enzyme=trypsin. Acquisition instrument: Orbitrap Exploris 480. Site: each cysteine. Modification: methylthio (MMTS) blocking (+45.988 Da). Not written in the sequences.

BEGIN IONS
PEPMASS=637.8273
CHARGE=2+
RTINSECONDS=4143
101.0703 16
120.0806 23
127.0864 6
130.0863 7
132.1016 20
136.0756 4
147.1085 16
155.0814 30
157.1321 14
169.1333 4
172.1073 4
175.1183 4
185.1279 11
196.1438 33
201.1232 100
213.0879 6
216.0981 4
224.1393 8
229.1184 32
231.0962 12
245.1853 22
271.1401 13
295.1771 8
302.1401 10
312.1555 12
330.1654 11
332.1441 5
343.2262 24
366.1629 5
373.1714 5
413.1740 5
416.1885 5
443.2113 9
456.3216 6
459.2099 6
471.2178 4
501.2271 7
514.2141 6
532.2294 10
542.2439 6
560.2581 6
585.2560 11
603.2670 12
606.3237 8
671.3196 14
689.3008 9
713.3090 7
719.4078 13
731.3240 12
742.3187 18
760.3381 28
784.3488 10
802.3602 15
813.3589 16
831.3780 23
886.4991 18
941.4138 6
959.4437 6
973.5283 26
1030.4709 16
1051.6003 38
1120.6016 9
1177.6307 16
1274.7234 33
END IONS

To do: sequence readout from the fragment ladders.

For precursor m/z 637.8273 and charge 2+: neutral mass 1273.640 Da.

Reading the b ions from the N-terminus, with a proton (1.007) as the start:
b2 229.1184: +228.1111 = a gap, perhaps D + L/I, or E + V, or M + P
b3 330.1654: +101.0470 = T
b4 459.2099: +129.0445 = E
b5 560.2581: +101.0482 = T
b6 689.3008: +129.0427 = E
b7 760.3381: +71.0373 = A
b8 831.3780: +71.0399 = A
b9 959.4437: +128.0657 = Q
b10 1030.4709: +71.0272 = A
End of the b ladder to MH+ - H2O: 226.17 = a mass that would fit L/I + L/I

Partial sequence: [228.1111 Da]TETEAAQA[226.17 Da].

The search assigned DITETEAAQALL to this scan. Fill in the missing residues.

DI weighs 228.111, for the gap of 228.1111.
LL weighs 226.168, for the gap of 226.17.
The peptide's calculated mass is 1273.640 Da.

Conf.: 99%
Matched peaks: {"a2": 201.1232, "b2": 229.1184, "b7": 760.3381, "b8": 831.3780, "y2": 245.1853, "y1": 132.1016, "b7-18": 742.3187, "b10": 1030.4709, "imm Q": 101.0703, "b8-18": 813.3589, "internal-AAQ": 271.1401, "b3-18": 312.1555, "b3": 330.1654, "b6": 689.3008, "b5-18": 542.2439, "b5": 560.2581, "b4": 459.2099, "b9": 959.4437, "b9-18": 941.4138, "internal-TET": 332.1441, "internal-TEAA": 373.1714}